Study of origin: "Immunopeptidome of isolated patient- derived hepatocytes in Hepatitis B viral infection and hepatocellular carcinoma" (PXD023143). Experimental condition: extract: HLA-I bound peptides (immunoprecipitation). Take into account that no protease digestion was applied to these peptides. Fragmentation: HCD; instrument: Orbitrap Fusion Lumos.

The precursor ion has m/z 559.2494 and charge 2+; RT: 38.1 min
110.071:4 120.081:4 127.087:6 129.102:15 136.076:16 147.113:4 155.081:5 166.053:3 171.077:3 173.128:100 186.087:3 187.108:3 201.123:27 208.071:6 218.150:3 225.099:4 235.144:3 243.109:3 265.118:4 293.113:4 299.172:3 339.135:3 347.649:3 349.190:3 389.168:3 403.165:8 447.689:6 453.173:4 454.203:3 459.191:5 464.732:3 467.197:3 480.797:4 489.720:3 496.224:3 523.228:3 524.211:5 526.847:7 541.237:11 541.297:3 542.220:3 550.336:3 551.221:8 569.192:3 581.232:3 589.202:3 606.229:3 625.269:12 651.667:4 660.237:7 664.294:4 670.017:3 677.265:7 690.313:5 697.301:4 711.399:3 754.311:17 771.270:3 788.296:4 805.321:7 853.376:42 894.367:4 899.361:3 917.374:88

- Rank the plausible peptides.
  TVYEEM[+15.9949]MAK
Probability: 0.90
Could also be: TVYEEMM[+15.9949]AK, probability 0.05
The site of the modification is ambiguous.

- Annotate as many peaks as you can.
  y1-H2O 129.102, immonium Y 136.076, y1 147.113, a2 173.128, b2 201.123, y2 218.150, int(YE-CO) 265.118, int(YE) 293.113, y3 349.190, y7 2+ 459.191, y4 496.224, int(YEEM[+15.9949]) 569.192, y5 625.269, y6-CH4SO 690.313, y6 754.311, y7-CH4SO 853.376, y7-H2O 899.361, y7 917.374

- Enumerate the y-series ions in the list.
  y1, y2, y3, y4, y5, y6 and y7.

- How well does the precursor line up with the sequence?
  The mass error is +1.0 ppm, as the calculated m/z is 559.2488.

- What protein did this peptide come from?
  Mitochondrial glycine transporter (SLC25A38, Q96DW6), residues 291 to 299.